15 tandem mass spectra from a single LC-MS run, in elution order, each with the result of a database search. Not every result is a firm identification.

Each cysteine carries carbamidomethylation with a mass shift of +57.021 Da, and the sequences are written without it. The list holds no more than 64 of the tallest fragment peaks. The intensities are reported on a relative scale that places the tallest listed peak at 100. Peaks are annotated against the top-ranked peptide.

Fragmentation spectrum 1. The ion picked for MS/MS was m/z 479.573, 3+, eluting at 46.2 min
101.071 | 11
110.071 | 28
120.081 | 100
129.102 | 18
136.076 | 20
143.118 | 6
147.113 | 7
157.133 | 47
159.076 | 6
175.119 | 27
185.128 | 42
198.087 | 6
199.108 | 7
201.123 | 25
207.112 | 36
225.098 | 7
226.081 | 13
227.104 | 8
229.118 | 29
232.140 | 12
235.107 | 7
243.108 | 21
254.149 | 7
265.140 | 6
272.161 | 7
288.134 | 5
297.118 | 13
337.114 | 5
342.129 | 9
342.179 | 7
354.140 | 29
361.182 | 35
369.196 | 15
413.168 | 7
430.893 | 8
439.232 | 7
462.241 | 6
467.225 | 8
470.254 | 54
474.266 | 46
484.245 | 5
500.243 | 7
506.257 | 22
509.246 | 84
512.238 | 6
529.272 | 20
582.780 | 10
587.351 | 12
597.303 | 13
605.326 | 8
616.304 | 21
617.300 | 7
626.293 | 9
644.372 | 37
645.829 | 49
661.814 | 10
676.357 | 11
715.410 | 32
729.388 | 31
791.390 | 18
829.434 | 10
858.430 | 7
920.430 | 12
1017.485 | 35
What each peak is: 175.119 = y1 +R; 232.140 = y2 +G; 369.196 = y3 +H; 506.257 = y4 +H; 605.326 = y5 +V; 676.357 = y6 +A; 791.390 = y7 +D; 920.430 = y8 +E; 1017.485 = y9 +P; 509.246 = y9^2+; 582.780 = y10^2+ +F; 626.293 = y11^2+ +S; 661.814 = y12^2+ +A; 185.128 = b2 +IA; 272.161 = b3 +S; 500.243 = y9-H2O^2+; 254.149 = b3-H2O; 157.133 = a2; 159.076 = internal AS; 199.108 = internal PE-CO; 207.112 = internal SF-CO; 227.104 = internal PE; 235.107 = internal SF; 342.129 = internal PED; 413.168 = internal PEDA; 512.238 = internal PEDAV; 110.071 = imm H; 120.081 = imm F
Potential peptides:
1. IASFPEDAVHHGR via the M+1 peak (0.99)
Bonds covered: 12 of 12
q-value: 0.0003
Order taken from the database: none

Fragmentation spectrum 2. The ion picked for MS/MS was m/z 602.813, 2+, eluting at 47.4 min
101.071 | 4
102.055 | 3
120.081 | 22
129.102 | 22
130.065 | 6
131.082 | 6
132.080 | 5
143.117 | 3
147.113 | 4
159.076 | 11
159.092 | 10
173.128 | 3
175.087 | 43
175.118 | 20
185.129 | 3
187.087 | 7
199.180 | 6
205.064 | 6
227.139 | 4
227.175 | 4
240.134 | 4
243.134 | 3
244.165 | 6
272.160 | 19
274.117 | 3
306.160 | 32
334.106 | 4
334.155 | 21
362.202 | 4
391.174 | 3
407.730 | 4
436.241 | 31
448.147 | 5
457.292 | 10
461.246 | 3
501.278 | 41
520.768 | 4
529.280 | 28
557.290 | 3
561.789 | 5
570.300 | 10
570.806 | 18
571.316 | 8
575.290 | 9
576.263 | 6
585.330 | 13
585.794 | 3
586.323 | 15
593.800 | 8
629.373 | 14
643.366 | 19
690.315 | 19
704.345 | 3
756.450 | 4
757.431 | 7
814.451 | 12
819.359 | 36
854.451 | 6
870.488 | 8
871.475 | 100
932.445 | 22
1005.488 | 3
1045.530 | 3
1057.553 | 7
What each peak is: 175.118 = y1 +R; 501.278 = y4 +PTQ; 629.373 = y5 +K; 757.431 = y6 +Q; 814.451 = y7 +G; 407.730 = y7^2+; 871.475 = y8 +G; 436.241 = y8^2+; 1057.553 = y9 +W; 529.280 = y9^2+; 334.155 = b2 +FW; 391.174 = b3 +G; 704.345 = b6 +GQK; 854.451 = y8-NH3; 520.768 = y9-NH3^2+; 306.160 = a2; 101.071 = imm Q; 120.081 = imm F; 159.092 = imm W
Potential peptides:
1. FWGGQKPTQR (0.99)
Bonds covered: 7 of 9
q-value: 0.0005
Order taken from the database: P7-Q9

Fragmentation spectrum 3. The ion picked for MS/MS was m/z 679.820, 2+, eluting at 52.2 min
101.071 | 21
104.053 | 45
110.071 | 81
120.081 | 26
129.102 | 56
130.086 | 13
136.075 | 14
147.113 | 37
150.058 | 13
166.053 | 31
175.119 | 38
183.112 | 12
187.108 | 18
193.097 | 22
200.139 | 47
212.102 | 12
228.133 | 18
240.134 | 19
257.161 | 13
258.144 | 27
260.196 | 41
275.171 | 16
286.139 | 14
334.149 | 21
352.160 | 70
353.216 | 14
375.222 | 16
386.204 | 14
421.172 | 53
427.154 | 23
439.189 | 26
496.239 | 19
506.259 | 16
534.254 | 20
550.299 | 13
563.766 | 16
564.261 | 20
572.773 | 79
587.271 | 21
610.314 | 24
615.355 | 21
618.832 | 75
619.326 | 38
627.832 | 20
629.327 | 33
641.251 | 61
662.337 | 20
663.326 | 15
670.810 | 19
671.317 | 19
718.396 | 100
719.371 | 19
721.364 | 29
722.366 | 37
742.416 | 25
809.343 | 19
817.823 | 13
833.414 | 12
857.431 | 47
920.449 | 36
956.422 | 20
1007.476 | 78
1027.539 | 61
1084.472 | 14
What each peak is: 147.113 = y1 +K; 275.171 = y2 +Q; 550.299 = y4 +FQ; 718.396 = y6 +PA; 833.414 = y7 +D; 920.449 = y8 +S; 1007.476 = y9 +S; 572.773 = y10^2+ +H; 352.160 = b3 +DVH; 439.189 = b4 +S; 641.251 = b6 +SD; 809.343 = b8 +PA; 956.422 = b9 +F; 1084.472 = b10 +Q; 129.102 = y1-H2O; 130.086 = y1-NH3; 257.161 = y2-H2O; 258.144 = y2-NH3; 386.204 = y3-NH3; 563.766 = y10-H2O^2+; 564.261 = y10-NH3^2+; 334.149 = b3-H2O; 187.108 = a2; 670.810 = p-H2O^2+; 427.154 = internal HSSD; 101.071 = imm Q; 110.071 = imm H; 120.081 = imm F; 671.317 = p-H2O^2+ iso1
Potential peptides:
1. DVHSSDPAFQQK (0.99)
Bonds covered: 9 of 11
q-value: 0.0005
Order taken from the database: D1-V2, P7-A8

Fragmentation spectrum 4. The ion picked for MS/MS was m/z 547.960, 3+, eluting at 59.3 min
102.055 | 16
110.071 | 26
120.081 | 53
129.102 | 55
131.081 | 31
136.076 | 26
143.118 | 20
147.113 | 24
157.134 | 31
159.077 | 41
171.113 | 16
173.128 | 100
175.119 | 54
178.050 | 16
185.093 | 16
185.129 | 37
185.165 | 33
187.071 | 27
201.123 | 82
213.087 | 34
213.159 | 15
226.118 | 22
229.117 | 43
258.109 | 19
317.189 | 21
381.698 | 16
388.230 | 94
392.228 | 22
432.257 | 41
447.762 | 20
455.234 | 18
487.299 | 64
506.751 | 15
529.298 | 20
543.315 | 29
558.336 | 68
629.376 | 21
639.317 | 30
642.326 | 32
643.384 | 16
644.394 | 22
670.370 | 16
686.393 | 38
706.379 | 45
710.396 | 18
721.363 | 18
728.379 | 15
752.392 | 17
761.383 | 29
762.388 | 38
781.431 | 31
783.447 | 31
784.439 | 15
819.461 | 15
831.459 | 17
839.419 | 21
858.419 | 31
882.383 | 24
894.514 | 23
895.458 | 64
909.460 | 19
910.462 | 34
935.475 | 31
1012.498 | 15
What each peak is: 175.119 = y1 +R; 317.189 = y3 +AA; 388.230 = y4 +A; 487.299 = y5 +V; 558.336 = y6 +A; 629.376 = y7 +A; 686.393 = y8 +G; 783.447 = y9 +P; 392.228 = y9^2+; 229.117 = b2 +LD; 858.419 = b8; 1012.498 = b10 +PG; 506.751 = b10^2+; 895.458 = y10-NH3; 201.123 = a2; 226.118 = internal PGA; 102.055 = imm E
Potential peptides:
1. LDASKVDEPGAAVAAAR via the M+1 peak (0.99)
Bonds covered: 9 of 16
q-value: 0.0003
Order taken from the database: L1-D2, A3-E8

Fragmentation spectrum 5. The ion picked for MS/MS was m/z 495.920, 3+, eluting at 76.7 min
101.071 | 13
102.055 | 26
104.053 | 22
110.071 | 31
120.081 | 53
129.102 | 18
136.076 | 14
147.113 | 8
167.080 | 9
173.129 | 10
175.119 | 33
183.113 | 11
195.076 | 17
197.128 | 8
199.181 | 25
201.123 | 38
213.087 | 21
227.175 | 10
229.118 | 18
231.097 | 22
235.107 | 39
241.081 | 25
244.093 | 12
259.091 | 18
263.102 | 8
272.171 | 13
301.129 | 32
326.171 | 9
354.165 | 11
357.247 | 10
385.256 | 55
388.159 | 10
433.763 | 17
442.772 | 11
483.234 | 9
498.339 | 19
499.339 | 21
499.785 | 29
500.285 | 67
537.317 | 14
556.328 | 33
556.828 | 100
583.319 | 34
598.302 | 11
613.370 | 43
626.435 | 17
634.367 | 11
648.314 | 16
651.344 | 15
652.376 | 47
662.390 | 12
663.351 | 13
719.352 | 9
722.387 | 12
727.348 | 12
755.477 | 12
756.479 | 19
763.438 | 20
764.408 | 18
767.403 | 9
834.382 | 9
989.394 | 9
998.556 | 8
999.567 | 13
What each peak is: 175.119 = y1 +R; 272.171 = y2 +P; 385.256 = y3 +L; 652.376 = y6 +PST[-18.0106]; 767.403 = y7 +D; 301.129 = b2 +YH; 388.159 = b3 +S; 648.314 = b5 +IF; 719.352 = b6 +A; 834.382 = b7 +D; 537.317 = y5-H2O; 634.367 = y6-H2O; 483.234 = b4-H2O; 110.071 = imm H; 120.081 = imm F; 136.076 = imm Y
Potential peptides:
1. YHSIFADPST[-18.0106]LPR (0.60)
2. YHSIFADPS[-18.0106]TLPR (0.30)
Too few site-determining ions to place the modification firmly.

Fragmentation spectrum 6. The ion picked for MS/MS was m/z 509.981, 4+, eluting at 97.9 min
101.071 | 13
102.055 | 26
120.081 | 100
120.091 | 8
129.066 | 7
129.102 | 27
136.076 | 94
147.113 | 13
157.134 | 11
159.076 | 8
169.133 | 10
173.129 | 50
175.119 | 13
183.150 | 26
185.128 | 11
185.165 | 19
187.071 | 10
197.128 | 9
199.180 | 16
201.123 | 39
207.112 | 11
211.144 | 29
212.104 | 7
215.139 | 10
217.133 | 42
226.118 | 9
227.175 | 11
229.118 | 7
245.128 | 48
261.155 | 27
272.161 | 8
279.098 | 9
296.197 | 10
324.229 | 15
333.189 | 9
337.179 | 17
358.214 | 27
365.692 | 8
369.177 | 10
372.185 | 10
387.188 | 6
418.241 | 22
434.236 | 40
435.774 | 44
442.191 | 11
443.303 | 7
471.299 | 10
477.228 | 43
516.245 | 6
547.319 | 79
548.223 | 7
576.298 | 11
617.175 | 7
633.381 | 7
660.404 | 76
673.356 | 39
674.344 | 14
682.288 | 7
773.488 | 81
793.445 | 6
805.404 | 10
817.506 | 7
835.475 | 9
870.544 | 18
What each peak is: 147.113 = y1 +K; 261.155 = y2 +N; 477.228 = y4 +SE; 576.298 = y5 +V; 673.356 = y6 +P; 337.179 = y6^2+; 442.191 = y8^2+ +GE[+23.9581]; 201.123 = b2 +IS; 805.404 = b8; 129.102 = y1-H2O; 372.185 = y3-H2O; 296.197 = b3-H2O; 173.129 = a2; 387.188 = internal SLEG; 102.055 = imm E; 120.081 = imm F; 136.076 = imm Y
Potential peptides:
1. ISLEGFTGAYDGEPVSENK with an aluminium ion in place of three protons (+23.958 Da); the site is not settled (0.40)
2. another sequence or form (0.60)

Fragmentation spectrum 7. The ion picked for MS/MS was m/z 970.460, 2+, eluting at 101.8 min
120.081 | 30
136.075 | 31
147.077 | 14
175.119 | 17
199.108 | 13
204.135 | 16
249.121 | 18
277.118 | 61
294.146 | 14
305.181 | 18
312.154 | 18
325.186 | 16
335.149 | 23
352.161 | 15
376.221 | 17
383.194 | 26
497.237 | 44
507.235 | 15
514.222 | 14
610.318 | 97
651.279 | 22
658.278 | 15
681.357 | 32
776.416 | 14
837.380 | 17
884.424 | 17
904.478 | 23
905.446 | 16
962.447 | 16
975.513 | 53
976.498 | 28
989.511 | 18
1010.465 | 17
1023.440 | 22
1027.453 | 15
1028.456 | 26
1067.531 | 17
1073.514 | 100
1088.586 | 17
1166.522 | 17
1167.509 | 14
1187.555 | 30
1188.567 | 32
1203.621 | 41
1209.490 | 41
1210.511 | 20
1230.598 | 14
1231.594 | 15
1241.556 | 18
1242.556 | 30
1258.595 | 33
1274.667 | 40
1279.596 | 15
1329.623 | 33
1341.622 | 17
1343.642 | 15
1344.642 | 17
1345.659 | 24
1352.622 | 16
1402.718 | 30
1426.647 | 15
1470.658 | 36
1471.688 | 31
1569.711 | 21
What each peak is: 204.135 = y2 +GK; 305.181 = y3 +T; 376.221 = y4 +A; 776.416 = y8; 904.478 = y9 +Q; 975.513 = y10 +A; 1088.586 = y11 +I; 1203.621 = y12 +D; 1274.667 = y13 +A; 1402.718 = y15 +GA; 277.118 = b2 +FE; 249.121 = a2; 120.081 = imm F
Potential peptides:
1. FEMEGAADIAQETGLATGK via the M+1 peak (0.99)
Bonds covered: 11 of 18
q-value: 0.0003
Order taken from the database: F1-E2, M3-E4, G5-A6, E12-L15, G18-K19

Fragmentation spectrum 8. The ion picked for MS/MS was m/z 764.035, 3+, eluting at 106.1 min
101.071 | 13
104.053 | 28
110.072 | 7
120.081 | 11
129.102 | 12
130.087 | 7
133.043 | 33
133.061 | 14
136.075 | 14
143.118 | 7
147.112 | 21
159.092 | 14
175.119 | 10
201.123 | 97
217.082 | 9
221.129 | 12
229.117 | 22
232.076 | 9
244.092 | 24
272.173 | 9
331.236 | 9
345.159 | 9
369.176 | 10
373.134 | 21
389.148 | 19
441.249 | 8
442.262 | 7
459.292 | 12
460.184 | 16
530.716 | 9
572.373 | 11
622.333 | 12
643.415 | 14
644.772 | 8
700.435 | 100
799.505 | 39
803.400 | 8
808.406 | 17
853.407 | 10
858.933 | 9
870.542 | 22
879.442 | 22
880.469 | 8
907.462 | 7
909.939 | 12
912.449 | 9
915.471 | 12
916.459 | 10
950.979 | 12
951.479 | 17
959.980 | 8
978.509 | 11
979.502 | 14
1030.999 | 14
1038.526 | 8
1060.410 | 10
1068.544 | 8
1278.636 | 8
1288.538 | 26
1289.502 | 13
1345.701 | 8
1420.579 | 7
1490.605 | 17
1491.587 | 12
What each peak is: 147.112 = y1 +K; 331.236 = y3 +AI; 459.292 = y4 +Q; 572.373 = y5 +I; 643.415 = y6 +A; 700.435 = y7 +G; 799.505 = y8 +V; 870.542 = y9 +A; 1345.701 = y13; 858.933 = y16^2+ +YAH; 915.471 = y17^2+ +L; 950.979 = y18^2+ +A; 1030.999 = y19^2+ +C; 229.117 = b2 +DI; 389.148 = b3 +C; 460.184 = b4 +A; 1288.538 = b11; 644.772 = b11^2+; 1490.605 = b13 +MA; 129.102 = y1-H2O; 130.087 = y1-NH3; 442.262 = y4-NH3; 201.123 = a2; 232.076 = internal CA; 345.159 = internal ICA; 101.071 = imm Q; 104.053 = imm M; 110.072 = imm H; 133.043 = imm C(cam); 136.075 = imm Y; 951.479 = y18^2+ iso1
Potential peptides:
1. DICALYAHNDDMAVGAIQAIK via the M+1 peak (0.99)
Bonds covered: 14 of 20
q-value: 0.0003
Order taken from the database: D1-I2, Y6-H8, N9-D11, A19-I20

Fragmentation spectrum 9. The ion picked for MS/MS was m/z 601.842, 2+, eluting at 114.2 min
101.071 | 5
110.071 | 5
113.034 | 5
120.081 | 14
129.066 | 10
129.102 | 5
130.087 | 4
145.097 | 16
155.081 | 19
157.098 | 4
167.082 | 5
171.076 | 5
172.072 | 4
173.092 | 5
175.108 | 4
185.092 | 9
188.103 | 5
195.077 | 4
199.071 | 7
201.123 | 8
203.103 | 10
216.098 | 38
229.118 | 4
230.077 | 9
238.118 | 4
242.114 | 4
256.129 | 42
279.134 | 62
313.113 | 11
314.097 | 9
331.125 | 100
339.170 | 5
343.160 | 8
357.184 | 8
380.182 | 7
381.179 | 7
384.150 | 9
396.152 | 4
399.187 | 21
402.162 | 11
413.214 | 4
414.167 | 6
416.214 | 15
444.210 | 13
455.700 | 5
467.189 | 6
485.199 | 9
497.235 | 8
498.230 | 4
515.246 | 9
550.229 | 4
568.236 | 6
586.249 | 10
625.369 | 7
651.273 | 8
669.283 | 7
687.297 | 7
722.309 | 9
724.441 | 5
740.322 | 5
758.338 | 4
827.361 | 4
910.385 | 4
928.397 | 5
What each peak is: 279.134 = y2 +PY; 380.182 = y3 +T; 157.098 = b2 +VG; 413.214 = b5 +ANA; 625.369 = b7 +VL; 724.441 = b8 +V; 129.102 = a2
Potential peptides:
1. VGANAVLVVTPY (0.80)
2. another sequence or form (0.20)

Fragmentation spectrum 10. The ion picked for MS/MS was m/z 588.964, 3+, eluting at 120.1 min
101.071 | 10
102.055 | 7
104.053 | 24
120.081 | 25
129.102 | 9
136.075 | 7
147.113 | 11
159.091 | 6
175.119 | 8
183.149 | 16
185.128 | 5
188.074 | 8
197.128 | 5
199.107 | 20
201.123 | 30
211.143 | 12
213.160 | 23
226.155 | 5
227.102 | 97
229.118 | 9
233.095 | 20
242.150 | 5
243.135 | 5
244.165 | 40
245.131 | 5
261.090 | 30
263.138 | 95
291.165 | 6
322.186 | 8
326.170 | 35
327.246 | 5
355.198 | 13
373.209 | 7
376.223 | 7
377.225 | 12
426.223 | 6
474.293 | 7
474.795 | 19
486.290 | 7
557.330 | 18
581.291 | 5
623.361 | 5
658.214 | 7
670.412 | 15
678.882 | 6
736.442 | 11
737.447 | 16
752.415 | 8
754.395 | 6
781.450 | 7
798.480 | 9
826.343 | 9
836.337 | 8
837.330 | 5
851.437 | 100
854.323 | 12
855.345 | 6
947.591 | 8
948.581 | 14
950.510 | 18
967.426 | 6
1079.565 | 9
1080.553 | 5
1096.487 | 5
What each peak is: 147.113 = y1 +K; 244.165 = y2 +P; 373.209 = y3 +E; 486.290 = y4 +I; 557.330 = y5 +A; 670.412 = y6 +I; 798.480 = y7 +Q; 261.090 = b2 +ME; 658.214 = b5 +FPE[+23.9581]; 854.323 = b7 +PV; 967.426 = b8 +I; 129.102 = y1-H2O; 226.155 = y2-H2O; 355.198 = y3-H2O; 781.450 = y7-NH3; 233.095 = a2; 826.343 = a7; 101.071 = imm Q; 102.055 = imm E; 104.053 = imm M; 120.081 = imm F
Potential peptides:
1. MEFPEPVIQIAIEPK with an aluminium ion in place of three protons (+23.958 Da) (unlocalised) (0.90)

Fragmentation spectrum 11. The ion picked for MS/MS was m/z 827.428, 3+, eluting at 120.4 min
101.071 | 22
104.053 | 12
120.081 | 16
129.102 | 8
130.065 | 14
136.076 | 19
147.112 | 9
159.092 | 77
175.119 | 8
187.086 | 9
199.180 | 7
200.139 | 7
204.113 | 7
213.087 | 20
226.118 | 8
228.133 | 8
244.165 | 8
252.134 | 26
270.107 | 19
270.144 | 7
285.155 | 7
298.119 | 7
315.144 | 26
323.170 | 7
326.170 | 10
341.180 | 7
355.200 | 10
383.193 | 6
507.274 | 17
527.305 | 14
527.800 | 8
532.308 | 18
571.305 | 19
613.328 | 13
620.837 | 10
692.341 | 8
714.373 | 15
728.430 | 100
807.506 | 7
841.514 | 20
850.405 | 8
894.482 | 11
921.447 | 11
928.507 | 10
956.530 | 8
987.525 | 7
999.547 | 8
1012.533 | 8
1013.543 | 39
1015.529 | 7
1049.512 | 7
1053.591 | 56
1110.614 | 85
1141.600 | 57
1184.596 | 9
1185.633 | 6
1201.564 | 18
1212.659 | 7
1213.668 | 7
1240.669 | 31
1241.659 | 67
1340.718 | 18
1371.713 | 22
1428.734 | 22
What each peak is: no assignments
Potential peptides: none found

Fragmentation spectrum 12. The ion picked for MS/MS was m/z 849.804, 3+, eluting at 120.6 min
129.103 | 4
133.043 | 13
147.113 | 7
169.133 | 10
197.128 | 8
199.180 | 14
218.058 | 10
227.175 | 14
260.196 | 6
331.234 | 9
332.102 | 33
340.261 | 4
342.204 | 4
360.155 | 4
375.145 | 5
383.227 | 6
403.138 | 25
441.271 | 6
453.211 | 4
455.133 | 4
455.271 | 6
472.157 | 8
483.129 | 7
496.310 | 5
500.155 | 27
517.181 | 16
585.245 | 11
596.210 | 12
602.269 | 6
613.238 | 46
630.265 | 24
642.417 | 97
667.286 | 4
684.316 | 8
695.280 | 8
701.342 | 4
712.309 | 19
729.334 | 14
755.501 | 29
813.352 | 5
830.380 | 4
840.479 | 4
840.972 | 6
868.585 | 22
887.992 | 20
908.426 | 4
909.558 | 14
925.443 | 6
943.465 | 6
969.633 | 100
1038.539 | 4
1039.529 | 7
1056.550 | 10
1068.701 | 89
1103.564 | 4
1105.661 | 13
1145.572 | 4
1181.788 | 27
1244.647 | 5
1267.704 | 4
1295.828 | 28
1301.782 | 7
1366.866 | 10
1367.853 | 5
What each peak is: 147.113 = y1 +K; 1267.704 = y12; 887.992 = y17^2+; 1038.539 = y19^2+ +DW; 227.175 = b2 +II; 340.261 = b3 +L; 129.103 = y1-H2O; 199.180 = a2
Potential peptides:
1. IILMDWPPLAEGPPVLDGKPYPK via the M+1 peak (0.40)
2. another sequence or form (0.60)

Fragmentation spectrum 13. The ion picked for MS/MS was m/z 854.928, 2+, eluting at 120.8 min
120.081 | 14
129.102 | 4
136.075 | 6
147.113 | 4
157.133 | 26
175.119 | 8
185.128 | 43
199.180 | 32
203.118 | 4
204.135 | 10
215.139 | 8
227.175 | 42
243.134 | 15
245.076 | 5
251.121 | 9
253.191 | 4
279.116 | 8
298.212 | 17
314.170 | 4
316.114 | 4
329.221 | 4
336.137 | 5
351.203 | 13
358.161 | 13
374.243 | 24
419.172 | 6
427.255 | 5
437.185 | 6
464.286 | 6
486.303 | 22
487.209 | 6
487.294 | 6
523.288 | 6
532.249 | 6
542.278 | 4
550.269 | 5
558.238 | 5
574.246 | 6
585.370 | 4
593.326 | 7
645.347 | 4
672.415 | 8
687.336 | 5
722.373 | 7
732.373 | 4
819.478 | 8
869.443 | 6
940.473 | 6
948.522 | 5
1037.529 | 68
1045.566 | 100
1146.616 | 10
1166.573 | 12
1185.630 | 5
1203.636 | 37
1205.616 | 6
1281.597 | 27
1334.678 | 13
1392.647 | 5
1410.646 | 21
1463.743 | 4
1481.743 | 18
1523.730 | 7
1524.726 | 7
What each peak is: 147.113 = y1 +K; 204.135 = y2 +G; 245.076 = b2 +ED; 358.161 = b3 +L; 487.209 = b4 +E; 574.246 = b5 +S; 129.102 = y1-H2O; 1205.616 = y12-NH3; 1334.678 = y13-NH3; 120.081 = imm F
Potential peptides:
1. EDLESAARSIAQFSGK (0.25)
2. another sequence or form (0.75)

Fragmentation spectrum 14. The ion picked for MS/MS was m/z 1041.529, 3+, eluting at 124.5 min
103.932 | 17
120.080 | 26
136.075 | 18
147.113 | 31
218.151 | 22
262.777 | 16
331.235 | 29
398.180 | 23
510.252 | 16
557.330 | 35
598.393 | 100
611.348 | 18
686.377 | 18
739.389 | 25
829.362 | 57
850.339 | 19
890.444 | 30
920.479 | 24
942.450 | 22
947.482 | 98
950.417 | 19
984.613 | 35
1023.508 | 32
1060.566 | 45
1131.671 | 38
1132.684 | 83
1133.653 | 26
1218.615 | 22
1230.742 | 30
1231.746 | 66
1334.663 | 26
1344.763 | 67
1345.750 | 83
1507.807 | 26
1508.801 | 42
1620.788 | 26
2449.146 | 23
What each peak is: 147.113 = y1 +K; 218.151 = y2 +A; 331.235 = y3 +L; 557.330 = y5 +PE; 890.444 = y8 +GFE; 947.482 = y9 +G; 1060.566 = y10 +L; 1218.615 = y12 +GT; 686.377 = b7; 920.479 = b9 +AY; 611.348 = b6-H2O; 739.389 = b8-H2O; 398.180 = internal PWN; 120.080 = imm F; 136.075 = imm Y
Potential peptides:
1. ATITLEGAYAPWNLTNADGTLGGFEPELAK via the M+2 peak (0.70)
2. ATITLEGAYAPWNLTN[+0.9840]ADGTLGGFEPELAK via the M+1 peak (0.20)
3. another sequence or form (0.10)
Deamidation and a 13C precursor both add about 1 Da.

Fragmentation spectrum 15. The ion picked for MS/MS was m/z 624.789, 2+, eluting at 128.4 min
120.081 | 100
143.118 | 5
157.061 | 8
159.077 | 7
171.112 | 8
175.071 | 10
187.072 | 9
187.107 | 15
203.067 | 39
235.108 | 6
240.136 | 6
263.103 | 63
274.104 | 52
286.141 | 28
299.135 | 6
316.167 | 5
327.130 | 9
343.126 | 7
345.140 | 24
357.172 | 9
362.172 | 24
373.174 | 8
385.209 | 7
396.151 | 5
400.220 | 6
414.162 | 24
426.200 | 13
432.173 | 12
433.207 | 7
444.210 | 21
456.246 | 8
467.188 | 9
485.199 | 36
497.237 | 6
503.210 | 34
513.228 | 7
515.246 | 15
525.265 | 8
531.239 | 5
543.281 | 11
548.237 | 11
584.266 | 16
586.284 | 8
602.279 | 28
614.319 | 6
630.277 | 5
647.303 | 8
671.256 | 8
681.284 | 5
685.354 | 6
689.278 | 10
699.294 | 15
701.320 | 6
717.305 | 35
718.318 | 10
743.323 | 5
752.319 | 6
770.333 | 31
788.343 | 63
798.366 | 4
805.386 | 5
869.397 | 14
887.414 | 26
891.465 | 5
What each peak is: 400.220 = b5; 515.246 = b6 +D; 586.284 = b7 +A; 685.354 = b8 +V; 240.136 = b3-H2O; 497.237 = b6-H2O
Potential peptides:
1. ISGAADAVVDDVD via the M+2 peak (0.60)
2. another sequence or form (0.40)

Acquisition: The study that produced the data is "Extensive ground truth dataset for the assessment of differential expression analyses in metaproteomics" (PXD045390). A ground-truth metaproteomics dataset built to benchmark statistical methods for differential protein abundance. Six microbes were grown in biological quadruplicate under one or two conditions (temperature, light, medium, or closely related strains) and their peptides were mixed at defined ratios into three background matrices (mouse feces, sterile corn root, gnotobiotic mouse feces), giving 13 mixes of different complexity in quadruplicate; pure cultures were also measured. Digestion was done with trypsin. The instrument was Orbitrap Exploris 480, and the fragmentation method was HCD.